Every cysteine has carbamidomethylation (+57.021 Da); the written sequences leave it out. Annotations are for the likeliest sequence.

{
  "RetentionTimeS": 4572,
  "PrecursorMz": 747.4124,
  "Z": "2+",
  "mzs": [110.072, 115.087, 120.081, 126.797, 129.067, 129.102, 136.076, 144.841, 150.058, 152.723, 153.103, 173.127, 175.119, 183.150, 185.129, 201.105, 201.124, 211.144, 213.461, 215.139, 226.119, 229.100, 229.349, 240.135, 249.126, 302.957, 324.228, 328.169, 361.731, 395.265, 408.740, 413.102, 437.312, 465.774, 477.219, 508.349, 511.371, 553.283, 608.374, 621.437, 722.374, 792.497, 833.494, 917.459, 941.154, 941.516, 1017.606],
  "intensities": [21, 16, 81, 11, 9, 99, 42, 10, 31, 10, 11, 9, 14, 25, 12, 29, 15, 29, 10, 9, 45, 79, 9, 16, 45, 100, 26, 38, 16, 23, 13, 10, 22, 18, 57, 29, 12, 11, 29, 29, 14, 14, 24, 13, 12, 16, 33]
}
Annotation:
- y1, 150.058
- y2, 249.126
- y4, 477.219
- b2, 185.129
- b4, 395.265
- b5, 508.349
- b6, 621.437
- b8, 792.497
- b10, 1017.606
- int. PLL, 324.228
- int. PMV, 328.169
- int. PLLL, 437.312
- int. PQPMV, 553.283
- int. PLLLGN, 608.374
Leading candidate: LAPLLLGNPQPMVM - confident, 99%
PTMs: none | Chemical formula: C68H116N16O17S2 | Error: -2.9 ppm | Share of listed intensity explained: 32% | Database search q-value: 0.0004 | From protein: Anaphase-promoting complex subunit 1 (ANAPC1, Q9H1A4) | Precursor neutral mass: 1492.810 Da | Stretches of unproven order: L1-A2, P3-L4, G7-N8, P9-Q10, P11-M12

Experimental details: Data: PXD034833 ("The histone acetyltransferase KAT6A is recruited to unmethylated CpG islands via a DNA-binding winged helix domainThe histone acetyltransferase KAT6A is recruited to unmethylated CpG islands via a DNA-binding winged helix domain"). Sample source (organism): Homo sapiens. Sample conditions: strain: HEK293; material: cells; extract: FLAG immunoprecipitation. Proteins were subjected to digestion with trypsin. Mass spectrometer: Q Exactive HF. Fragmentation method: HCD.